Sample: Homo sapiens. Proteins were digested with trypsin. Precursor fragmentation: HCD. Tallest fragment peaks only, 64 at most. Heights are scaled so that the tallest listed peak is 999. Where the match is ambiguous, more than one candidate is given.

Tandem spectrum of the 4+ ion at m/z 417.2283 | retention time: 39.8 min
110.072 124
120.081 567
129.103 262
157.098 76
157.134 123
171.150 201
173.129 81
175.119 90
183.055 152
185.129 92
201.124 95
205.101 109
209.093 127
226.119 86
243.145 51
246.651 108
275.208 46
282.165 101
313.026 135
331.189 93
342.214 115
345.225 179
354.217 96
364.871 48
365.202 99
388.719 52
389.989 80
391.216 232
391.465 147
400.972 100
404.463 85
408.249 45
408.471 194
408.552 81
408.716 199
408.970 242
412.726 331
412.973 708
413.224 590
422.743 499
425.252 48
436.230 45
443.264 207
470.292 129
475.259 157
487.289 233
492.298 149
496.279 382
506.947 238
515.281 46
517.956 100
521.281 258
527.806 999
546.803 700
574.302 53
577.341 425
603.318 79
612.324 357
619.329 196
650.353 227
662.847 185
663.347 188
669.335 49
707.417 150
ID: NKVTMTFHSKFGIR [0.99]
PTMs: none
Protein: Cysteine dioxygenase type 1 (CDO1, Q16878)
Position in protein: 175-188
Protein's organism: Homo sapiens
Measured neutral mass: 1664.884 Da
Residues the ladder does not order: S9-K10, G12-I13
Ions assigned: 110.072 (Imm-H), 120.081 (Imm-F), 173.129 (internal VT-CO), 175.119 (y1+), 201.124 (internal VT), 226.119 (b2-NH3+), 243.145 (b2+), 246.651 (y4++), 282.165 (y7+++), 331.189 (y8+++), 342.214 (b3+), 345.225 (y3+), 354.217 (y6++), 364.871 (y9+++), 388.719 (y13++++), 408.552 (y10+++), 412.726 (parent-H2O++++), 412.973 (parent-NH3++++), 413.224 (parent-NH3++++ iso1), 422.743 (y7++), 425.252 (b4-H2O+), 443.264 (b4+), 475.259 (y12+++), 492.298 (y4+), 496.279 (y8++), 517.956 (y13+++), 546.803 (y9++), 574.302 (b5+), 603.318 (y10-H2O++), 612.324 (y10++), 662.847 (y11++), 663.347 (y11++ iso1), 707.417 (y6+)